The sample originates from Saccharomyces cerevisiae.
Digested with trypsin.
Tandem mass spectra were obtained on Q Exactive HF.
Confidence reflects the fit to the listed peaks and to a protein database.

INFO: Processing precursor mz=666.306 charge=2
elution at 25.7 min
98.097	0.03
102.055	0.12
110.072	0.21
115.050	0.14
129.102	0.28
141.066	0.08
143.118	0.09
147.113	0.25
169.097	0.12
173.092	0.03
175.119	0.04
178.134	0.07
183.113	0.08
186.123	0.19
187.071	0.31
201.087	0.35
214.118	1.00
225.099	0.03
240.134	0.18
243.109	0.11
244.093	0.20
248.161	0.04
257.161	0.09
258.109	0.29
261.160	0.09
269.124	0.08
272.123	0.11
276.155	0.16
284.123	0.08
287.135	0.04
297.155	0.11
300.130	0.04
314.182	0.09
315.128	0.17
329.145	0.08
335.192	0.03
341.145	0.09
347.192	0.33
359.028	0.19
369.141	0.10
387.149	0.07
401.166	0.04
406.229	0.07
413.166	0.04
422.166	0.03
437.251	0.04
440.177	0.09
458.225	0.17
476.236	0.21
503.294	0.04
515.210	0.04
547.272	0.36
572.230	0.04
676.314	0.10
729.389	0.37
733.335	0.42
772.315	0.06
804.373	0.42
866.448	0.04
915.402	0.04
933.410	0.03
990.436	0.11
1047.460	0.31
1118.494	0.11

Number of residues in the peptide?
15 residues long.

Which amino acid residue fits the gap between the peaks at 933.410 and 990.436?
gap=57.026; residue=glycine (G); residue mass=57.021

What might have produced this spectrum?
GGVAGGEAGEAEAEK (99%)

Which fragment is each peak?
102.055,immonium E
115.050,b2
129.102,y1-H2O
147.113,y1
173.092,internal EA-CO
186.123,a3
187.071,internal GE
201.087,internal EA
214.118,b3
244.093,internal GGE
258.109,internal GEA
272.123,internal AEA
276.155,y2
315.128,internal AGGE
329.145,internal AGEA
347.192,y3
387.149,internal EAGE
401.166,internal EAEA
458.225,y4-H2O
476.236,y4
547.272,y5
676.314,y6
733.335,y7
804.373,y8
915.402,y9-H2O
933.410,y9
990.436,y10
1047.460,y11
1118.494,y12